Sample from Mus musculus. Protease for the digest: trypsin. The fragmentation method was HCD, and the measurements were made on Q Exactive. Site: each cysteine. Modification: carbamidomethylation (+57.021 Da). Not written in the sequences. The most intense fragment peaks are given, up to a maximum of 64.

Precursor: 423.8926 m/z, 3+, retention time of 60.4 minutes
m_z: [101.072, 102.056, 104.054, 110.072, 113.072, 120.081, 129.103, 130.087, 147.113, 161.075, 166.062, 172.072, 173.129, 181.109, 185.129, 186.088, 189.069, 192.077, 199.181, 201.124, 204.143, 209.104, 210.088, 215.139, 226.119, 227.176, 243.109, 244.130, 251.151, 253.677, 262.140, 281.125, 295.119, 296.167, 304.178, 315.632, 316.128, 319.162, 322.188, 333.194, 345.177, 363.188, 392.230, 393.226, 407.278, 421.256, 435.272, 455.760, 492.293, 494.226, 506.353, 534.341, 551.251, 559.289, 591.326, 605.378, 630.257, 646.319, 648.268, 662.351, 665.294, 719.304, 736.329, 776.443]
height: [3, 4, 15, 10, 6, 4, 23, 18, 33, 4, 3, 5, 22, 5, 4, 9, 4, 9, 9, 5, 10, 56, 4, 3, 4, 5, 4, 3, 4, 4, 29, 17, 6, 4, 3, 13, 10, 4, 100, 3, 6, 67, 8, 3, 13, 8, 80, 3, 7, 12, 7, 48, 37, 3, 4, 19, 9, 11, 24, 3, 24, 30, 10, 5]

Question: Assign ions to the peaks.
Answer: 147.11 y1 +K; 262.14 y2 +D; 363.19 y3 +T; 494.23 y4 +M; 551.25 y5 +G; 665.29 y6 +N; 736.33 y7 +A; 209.10 b2 +AH; 322.19 b3 +L; 435.27 b4 +I; 534.34 b5 +V; 605.38 b6 +A; 776.44 b8 +NG; 129.10 y1-H2O; 130.09 y1-NH3; 244.13 y2-H2O; 345.18 y3-H2O; 648.27 y6-NH3; 719.30 y7-NH3; 304.18 b3-H2O; 181.11 a2; 407.28 a4; 161.08 internal GM-CO; 172.07 internal NG; 186.09 internal AN; 189.07 internal GM; 199.18 internal LI-CO; 227.18 internal LI; 243.11 internal ANG; 251.15 internal HL; 104.05 immonium M; 110.07 immonium H

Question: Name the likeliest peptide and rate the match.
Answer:
1. AHLIVANGMTDK [secure, 99%]

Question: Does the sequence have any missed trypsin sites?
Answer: Count: 0.